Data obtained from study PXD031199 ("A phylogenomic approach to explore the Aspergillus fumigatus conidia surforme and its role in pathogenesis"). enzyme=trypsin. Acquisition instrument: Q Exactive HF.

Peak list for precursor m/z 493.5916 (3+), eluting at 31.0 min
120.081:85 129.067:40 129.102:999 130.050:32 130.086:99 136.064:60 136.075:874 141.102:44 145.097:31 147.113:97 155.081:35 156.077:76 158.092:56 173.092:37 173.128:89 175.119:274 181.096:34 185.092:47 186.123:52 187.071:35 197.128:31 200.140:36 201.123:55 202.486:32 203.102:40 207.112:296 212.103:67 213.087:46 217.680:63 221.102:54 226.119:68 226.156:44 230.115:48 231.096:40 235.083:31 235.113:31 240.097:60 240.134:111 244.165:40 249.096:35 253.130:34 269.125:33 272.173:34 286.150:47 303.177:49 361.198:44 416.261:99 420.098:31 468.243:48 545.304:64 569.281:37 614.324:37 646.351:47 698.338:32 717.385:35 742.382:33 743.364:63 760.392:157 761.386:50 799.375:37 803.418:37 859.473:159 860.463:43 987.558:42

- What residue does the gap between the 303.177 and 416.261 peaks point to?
  With a residue mass of 113.084, leucine or isoleucine (L/I) matches the gap of 113.084.

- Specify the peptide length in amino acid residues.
  Residue count: 12.

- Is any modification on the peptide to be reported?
  No, there is none to report.

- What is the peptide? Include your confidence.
  AYQEKVNTELQR
ID confidence: 0.99

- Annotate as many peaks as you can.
  136.08	Y immonium
158.09	y1-NH3
175.12	y1
203.10	int TE-CO
207.11	a2
213.09	int TE-H2O
231.10	int TE
286.15	y2-NH3
303.18	y2
416.26	y3
545.30	y4
614.32	y10-NH3++
646.35	y5
742.38	y6-H2O
743.36	y6-NH3
760.39	y6
987.56	y8

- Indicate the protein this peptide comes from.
  MICOS complex subunit mic60 (mic60, Q4WP49, Aspergillus fumigatus), residues 367 to 378; it is shared, with other genes numbering 6.